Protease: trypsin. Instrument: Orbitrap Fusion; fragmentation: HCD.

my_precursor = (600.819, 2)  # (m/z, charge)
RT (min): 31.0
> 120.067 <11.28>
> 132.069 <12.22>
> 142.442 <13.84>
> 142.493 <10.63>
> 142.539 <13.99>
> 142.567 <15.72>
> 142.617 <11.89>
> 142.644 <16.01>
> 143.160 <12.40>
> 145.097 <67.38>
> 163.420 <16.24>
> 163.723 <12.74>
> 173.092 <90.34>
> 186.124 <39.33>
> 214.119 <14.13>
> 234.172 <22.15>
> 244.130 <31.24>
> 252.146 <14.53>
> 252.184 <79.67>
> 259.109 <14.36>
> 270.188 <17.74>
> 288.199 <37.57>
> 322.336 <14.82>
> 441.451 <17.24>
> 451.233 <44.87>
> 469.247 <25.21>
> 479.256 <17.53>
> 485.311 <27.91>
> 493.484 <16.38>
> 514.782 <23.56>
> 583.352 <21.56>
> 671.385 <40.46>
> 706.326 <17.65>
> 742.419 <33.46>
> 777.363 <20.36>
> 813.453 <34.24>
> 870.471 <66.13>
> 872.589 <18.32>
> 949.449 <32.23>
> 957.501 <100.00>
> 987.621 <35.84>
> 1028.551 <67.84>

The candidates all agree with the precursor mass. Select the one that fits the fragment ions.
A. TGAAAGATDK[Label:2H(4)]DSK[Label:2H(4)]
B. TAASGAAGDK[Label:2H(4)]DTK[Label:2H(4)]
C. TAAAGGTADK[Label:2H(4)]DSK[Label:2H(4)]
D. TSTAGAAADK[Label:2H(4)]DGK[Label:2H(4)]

Which one? B, TAASGAAGDK[Label:2H(4)]DTK[Label:2H(4)].

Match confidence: 0.99
Peak assignments: 145.097 [a2] | 173.092 [b2] | 234.172 [y2-H2O] | 244.130 [b3] | 252.184 [y2] | 479.256 [y10++] | 514.782 [y11++] | 671.385 [y6] | 742.419 [y7] | 813.453 [y8] | 870.471 [y9] | 949.449 [b11] | 957.501 [y10] | 1028.551 [y11]